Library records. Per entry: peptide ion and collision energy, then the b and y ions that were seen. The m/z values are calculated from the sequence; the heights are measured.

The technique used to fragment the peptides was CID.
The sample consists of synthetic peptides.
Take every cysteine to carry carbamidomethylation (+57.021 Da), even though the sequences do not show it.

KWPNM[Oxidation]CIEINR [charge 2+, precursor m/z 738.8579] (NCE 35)
289.162,2 y2
315.182,8 b2
337.160,1 b5 2+
402.246,5 y3
412.234,1 b3
417.175,1 b6 2+
476.223,1 y7 2+
526.277,3 b4
531.289,7 y4
533.244,1 y8 2+
538.239,2 b8 2+
581.771,42 y9 2+
594.781,1 b9 2+
644.373,3 y5
674.810,100 y10 2+
804.403,4 y6
946.427,2 b7
951.439,4 y7
1065.482,3 y8
1075.470,4 b8
1162.534,62 y9
1188.554,1 b9
1302.597,3 b10
1348.614,4 y10

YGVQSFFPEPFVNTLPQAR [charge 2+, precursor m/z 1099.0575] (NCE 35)
320.160,1 b3
374.215,1 y3
448.219,3 b4
471.267,26 y4
523.293,1 y9 2+
535.251,1 b5
571.819,1 y10 2+
584.352,10 y5
636.341,1 y11 2+
682.320,5 b6
685.399,6 y6
758.401,2 y13 2+
799.442,13 y7
829.388,13 b7
831.936,1 y14 2+
898.510,6 y8
926.441,1 b8
939.481,3 y16 2+
1017.526,1 y18 2+
1045.579,1 y9
1055.483,11 b9
1142.632,28 y10
1152.536,1 b10
1271.674,4 y11
1299.604,3 b11
1368.727,100 y12
1398.673,5 b12
1512.716,2 b13
1515.795,34 y13
1613.763,2 b14
1662.864,5 y14
1726.848,12 b15
1749.896,5 y15
1823.900,1 b16
1951.959,1 b17

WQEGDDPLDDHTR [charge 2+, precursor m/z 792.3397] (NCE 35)
276.167,2 y2
315.145,11 b2
413.226,11 y3
427.212,5 y7 2+
444.188,6 b3
484.725,1 y8 2+
501.209,1 b4
528.253,17 y4
542.239,1 y9 2+
570.749,1 y10 2+
616.236,8 b5
635.271,7 y11 2+
643.279,8 y5
654.760,1 b11 2+
699.300,4 y12 2+
705.284,1 b12 2+
731.263,38 b6
756.363,3 y6
828.316,1 b7
853.416,100 y7
941.400,4 b8
968.443,23 y8
1056.427,9 b9
1083.470,4 y9
1140.492,20 y10
1171.454,5 b10
1269.534,30 y11
1308.513,3 b11
1397.593,1 y12
1409.560,2 b12

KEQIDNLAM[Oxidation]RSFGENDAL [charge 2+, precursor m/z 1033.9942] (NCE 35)
386.203,1 b3
432.209,1 y4
499.287,3 b4
530.261,1 b9 2+
561.251,1 y5
578.259,2 y10 2+
614.314,45 b5
618.273,3 y6
651.827,1 b11 2+
725.361,4 b12 2+
727.341,2 y13 2+
728.357,5 b6
753.872,2 b13 2+
765.341,5 y7
784.854,1 y14 2+
818.393,19 b14 2+
841.396,11 y15 2+
841.441,11 b7
852.373,7 y8
875.415,14 b15 2+
905.425,3 y16 2+
912.479,12 b8
932.928,100 b16 2+
968.447,57 b17 2+
1008.474,12 y9
1059.514,3 b9
1155.510,10 y10
1215.615,4 b10
1226.547,17 y11
1302.647,8 b11
1339.631,7 y12
1449.715,11 b12
1453.674,40 y13
1506.737,2 b13
1568.701,7 y14
1635.780,2 b14
1681.785,3 y15
1749.823,1 b15
1809.844,1 y16
1938.886,2 y17

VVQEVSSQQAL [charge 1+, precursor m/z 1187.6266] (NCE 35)
456.245,4 b4
459.256,1 y4
546.288,1 y5
555.314,13 b5
633.320,5 y6
642.346,6 b6
729.378,4 b7
732.389,2 y7
857.436,31 b8
861.431,2 y8
985.495,43 b9
989.490,5 y9
1056.532,100 b10

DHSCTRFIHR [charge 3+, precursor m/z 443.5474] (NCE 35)
175.119,8 y1
213.135,1 y3 2+
250.582,1 b4 2+
253.093,24 b2
286.669,1 y4 2+
301.105,1 b5 2+
312.178,1 y2
340.125,2 b3
364.719,1 y5 2+
379.156,2 b6 2+
415.243,3 y6 2+
425.262,4 y3
452.690,1 b7 2+
495.259,14 y7 2+
500.156,1 b4
509.232,3 b8 2+
538.775,100 y8 2+
572.330,3 y4
577.762,11 b9 2+
601.203,1 b5
607.304,1 y9 2+
728.431,1 y5
757.305,1 b6
829.479,1 y6
904.373,1 b7
1017.457,1 b8

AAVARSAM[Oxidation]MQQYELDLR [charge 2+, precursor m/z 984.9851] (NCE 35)
288.203,52 y2
403.230,2 y3
453.220,3 b9 2+
469.288,8 b5
516.314,8 y4
517.250,8 b10 2+
556.320,8 b6
581.279,3 b11 2+
598.292,3 y9 2+
627.357,10 b7
645.357,26 y5
662.810,4 b12 2+
727.332,8 b13 2+
750.845,2 y12 2+
774.393,3 b8
783.874,10 b14 2+
808.420,5 y6
841.387,27 b15 2+
864.414,2 y14 2+
897.929,3 b16 2+
905.433,14 b9
913.948,9 y15 2+
936.479,5 y7
949.467,66 y16 2+
1033.492,3 b10
1064.537,6 y8
1161.550,3 b11
1195.578,3 y9
1324.614,4 b12
1342.613,4 y10
1413.650,2 y11
1453.656,17 b13
1681.767,100 b15
1794.851,3 b16

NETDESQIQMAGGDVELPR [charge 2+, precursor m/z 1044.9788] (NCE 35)
345.140,2 b3
385.256,16 y3
457.241,1 y9 2+
460.167,2 b4
514.298,16 y4
586.790,1 y11 2+
589.210,5 b5
613.367,30 y5
643.332,1 y12 2+
676.242,2 b6
707.361,4 y13 2+
728.394,9 y6
750.877,2 y14 2+
785.415,26 y7
804.301,9 b7
842.437,100 y8
872.912,3 y16 2+
913.474,63 y9
917.385,24 b8
1044.514,1 y10
1045.443,3 b9
1172.573,71 y11
1176.484,18 b10
1247.521,28 b11
1285.657,32 y12
1304.542,7 b12
1361.564,4 b13
1413.715,11 y13
1476.591,10 b14
1500.748,17 y14
1575.659,11 b15
1629.790,4 y15
1704.702,16 b16
1744.817,3 y16
1817.786,26 b17
1845.865,1 y17
1914.839,1 b18

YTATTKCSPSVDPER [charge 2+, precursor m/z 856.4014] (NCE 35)
401.214,100 y3
413.692,4 b7 2+
516.241,7 y4
523.732,1 y9 2+
538.251,6 b5
549.250,1 b10 2+
587.780,3 y10 2+
615.310,2 y5
656.298,1 b12 2+
666.346,8 b6
702.342,7 y6
704.824,1 b13 2+
724.346,24 y13 2+
769.346,1 b14 2+
799.394,48 y7
826.376,18 b7
886.427,41 y8
913.408,10 b8
1010.461,4 b9
1046.457,72 y9
1174.552,25 y10
1196.562,4 b11
1275.600,18 y11
1311.589,74 b12
1376.647,5 y12
1447.685,4 y13
1537.684,5 b14